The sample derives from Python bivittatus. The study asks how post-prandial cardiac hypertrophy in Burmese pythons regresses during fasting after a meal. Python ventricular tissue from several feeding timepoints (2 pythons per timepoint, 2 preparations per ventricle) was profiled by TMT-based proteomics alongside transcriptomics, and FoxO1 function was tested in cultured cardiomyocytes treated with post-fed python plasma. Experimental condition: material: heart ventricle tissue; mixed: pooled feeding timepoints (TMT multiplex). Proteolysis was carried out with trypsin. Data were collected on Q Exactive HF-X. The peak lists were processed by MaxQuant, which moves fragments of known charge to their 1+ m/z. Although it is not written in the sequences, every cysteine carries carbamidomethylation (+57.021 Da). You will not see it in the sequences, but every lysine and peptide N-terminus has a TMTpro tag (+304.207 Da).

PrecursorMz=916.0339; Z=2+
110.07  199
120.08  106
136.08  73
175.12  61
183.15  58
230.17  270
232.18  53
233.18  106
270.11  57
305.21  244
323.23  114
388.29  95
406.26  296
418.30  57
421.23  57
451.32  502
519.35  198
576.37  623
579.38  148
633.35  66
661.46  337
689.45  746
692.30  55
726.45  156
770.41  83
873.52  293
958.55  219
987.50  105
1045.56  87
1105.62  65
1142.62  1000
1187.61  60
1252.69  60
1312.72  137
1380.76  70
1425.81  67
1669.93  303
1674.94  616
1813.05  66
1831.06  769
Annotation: imm. F 120.08 | int PGD 270.11 | tag ion 305.21 | b1 406.26 | y1 451.32 | b2 519.35 | b3 576.37 | y2 579.38 | a4 661.46 | b4 689.45 | int PGDFFQ 692.30 | y3 726.45 | y4 873.52 | b7 958.55 | y6 1045.56 | b8 1105.62 | y7 1142.62 | b9 1252.69 | y9 1312.72 | b10 1380.76 | y10 1425.81 | parent 1831.06
Best match: TLGLPGDFFQK
Posterior probability: 99%
Modified residues: only the fixed ones
Mass error: -0.2 ppm
Matched intensity: 72%
Source protein: Bifunctional epoxide hydrolase 2-like (LOC103065207, A0A9F2RC18)
Protein positions: 31-41
Organism: Python bivittatus
Order not fixed by the main ion series: G6-D7